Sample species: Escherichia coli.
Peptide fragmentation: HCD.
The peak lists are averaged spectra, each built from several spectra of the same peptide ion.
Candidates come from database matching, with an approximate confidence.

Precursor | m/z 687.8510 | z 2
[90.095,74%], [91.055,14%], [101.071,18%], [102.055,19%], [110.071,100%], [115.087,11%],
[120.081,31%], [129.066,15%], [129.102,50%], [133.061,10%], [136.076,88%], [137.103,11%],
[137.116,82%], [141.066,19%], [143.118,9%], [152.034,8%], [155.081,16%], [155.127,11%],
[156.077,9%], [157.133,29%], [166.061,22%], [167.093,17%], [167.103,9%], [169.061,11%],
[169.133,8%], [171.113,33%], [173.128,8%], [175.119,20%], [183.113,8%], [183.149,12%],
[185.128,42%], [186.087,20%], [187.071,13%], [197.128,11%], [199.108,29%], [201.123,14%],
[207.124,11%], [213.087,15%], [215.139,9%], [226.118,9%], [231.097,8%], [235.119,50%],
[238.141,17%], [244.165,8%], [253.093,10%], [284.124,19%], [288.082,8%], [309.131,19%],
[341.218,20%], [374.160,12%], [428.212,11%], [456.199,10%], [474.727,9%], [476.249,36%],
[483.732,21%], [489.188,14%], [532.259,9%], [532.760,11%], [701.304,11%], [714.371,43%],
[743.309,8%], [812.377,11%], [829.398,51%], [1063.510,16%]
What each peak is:
| m/z | ion |
|---|---|
| 244.17 | y2+ |
| 341.22 | y3+ |
| 714.37 | y6+ |
| 829.40 | y7+ |
| 483.73 | y8++ |
| 1063.51 | y9+ |
| 532.26 | y9++ |
| 199.11 | b2+ |
| 129.10 | y1-H2O+ |
| 812.38 | y7-NH3+ |
| 171.11 | a2+ |
| 374.16 | int GC(+57.02)R |
| 489.19 | int N(+0.98)GC(+57.02)R |
| 110.07 | immonium H |
| 532.76 | y9++ M+1 |
Assignment: TPIPHN(+0.98)GC(+57.02)RPPK
Match probability: 99%
PTMs: deamidation on N6 and carbamidomethylation on C8; Elemental formula: C59H95N19O17S; Share of listed intensity explained: 31%; Source protein: Small ribosomal subunit protein uS11 (rpsK, P0A7R9); Protein's organism: Escherichia coli; Residues whose order the peaks leave open: T1-P2, G7-R9, P11-K12